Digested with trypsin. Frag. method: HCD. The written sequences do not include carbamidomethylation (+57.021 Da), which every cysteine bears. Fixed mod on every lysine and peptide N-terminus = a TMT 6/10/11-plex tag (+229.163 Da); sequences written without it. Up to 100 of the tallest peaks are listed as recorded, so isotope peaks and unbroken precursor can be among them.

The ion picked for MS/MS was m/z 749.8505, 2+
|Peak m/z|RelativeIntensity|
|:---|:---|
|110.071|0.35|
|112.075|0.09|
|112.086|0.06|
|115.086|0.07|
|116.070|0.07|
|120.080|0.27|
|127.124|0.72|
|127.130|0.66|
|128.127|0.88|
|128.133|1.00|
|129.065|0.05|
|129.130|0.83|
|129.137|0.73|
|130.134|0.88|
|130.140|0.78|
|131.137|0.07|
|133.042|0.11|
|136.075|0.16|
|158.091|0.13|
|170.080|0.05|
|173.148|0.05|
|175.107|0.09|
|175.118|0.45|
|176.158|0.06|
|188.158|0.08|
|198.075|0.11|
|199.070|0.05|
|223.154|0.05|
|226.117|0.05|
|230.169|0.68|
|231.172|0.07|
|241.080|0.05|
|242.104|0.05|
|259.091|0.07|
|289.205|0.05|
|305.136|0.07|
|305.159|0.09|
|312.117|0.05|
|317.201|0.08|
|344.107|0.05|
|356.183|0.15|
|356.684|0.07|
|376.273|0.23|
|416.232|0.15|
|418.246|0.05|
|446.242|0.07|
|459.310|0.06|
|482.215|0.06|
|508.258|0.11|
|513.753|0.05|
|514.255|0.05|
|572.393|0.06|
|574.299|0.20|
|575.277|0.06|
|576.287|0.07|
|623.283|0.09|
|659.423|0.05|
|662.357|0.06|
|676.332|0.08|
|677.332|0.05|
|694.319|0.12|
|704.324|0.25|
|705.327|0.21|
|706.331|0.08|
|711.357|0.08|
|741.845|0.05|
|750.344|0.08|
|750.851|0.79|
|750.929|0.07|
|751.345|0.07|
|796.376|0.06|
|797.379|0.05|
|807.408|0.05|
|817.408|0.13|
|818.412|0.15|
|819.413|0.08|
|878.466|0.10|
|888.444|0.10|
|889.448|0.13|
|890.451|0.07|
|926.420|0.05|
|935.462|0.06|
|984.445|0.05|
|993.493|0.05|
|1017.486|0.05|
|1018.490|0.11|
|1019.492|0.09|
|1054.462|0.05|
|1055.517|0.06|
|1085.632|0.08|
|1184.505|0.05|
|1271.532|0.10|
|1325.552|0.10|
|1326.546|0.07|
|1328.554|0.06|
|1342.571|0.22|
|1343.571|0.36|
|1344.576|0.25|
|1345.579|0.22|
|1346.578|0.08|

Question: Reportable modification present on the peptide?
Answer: No reportable modification.

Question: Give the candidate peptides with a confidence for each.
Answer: SEEELAECFR - almost certain, 99%

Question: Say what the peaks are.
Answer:
* 112.086 = imm(R-NH3)
* 120.080 = imm(F)
* 127.124 = reporter
* 127.130 = reporter
* 128.127 = reporter
* 128.133 = reporter
* 129.130 = reporter
* 129.137 = reporter
* 130.134 = reporter
* 130.140 = reporter
* 131.137 = reporter
* 133.042 = imm(C(cam))
* 158.091 = y1-NH3
* 175.118 = y1
* 230.169 = whole tag
* 231.172 = whole tag 13C
* 289.205 = a1
* 305.159 = y2-NH3
* 317.201 = b1
* 418.246 = a2
* 446.242 = b2
* 482.215 = y3
* 676.332 = a4
* 677.332 = a4 13C
* 704.324 = b4
* 705.327 = b4 13C
* 706.331 = b4 13C2
* 817.408 = b5
* 888.444 = b6
* 1017.486 = b7